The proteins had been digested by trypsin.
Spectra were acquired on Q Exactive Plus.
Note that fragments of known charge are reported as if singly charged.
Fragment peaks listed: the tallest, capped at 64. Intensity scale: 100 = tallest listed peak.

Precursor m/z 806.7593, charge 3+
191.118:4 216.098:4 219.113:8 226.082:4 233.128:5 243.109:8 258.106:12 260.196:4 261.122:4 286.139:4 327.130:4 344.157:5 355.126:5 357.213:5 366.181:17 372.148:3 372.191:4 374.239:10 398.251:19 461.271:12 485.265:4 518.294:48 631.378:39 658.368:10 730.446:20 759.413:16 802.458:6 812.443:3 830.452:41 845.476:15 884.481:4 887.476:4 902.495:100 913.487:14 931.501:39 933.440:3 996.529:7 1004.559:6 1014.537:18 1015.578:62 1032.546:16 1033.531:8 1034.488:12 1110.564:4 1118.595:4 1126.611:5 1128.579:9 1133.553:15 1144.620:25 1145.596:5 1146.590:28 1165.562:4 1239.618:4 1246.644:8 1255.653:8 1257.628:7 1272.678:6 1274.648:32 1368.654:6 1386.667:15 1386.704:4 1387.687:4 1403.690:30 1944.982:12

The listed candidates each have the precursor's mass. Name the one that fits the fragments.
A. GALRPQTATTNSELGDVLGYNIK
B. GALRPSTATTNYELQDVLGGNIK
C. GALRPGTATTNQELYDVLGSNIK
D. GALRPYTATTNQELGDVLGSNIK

Candidate D: GALRPYTATTNQELGDVLGSNIK. Count the b and y ions that match: 4 for A, 4 for B, 9 for C and 21 for D.

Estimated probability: 99%
Peak labels:
mz,ion
191.118,b4-NH3++
216.098,int. TN
233.128,int. PY-CO
243.109,int. NQ
258.106,int. QE
260.196,y2
261.122,int. PY
286.139,int. LGD
344.157,int. TNQ
357.213,y3-NH3
372.148,int. NQE
374.239,y3
398.251,b4
461.271,y4
518.294,y5
631.378,y6
658.368,b6
730.446,y7
759.413,b7
802.458,a8
812.443,b8-H2O
830.452,b8
845.476,y8
884.481,y9-H2O
902.495,y9
913.487,b9-H2O
931.501,b9
1014.537,b10-H2O
1015.578,y10
1032.546,b10
1118.595,a11
1126.611,y11-H2O
1128.579,b11-H2O
1144.620,y11
1145.596,y21++
1146.590,b11
1255.653,y12-NH3
1257.628,b12-NH3
1272.678,y12
1274.648,b12
1386.667,b13-NH3
1403.690,b13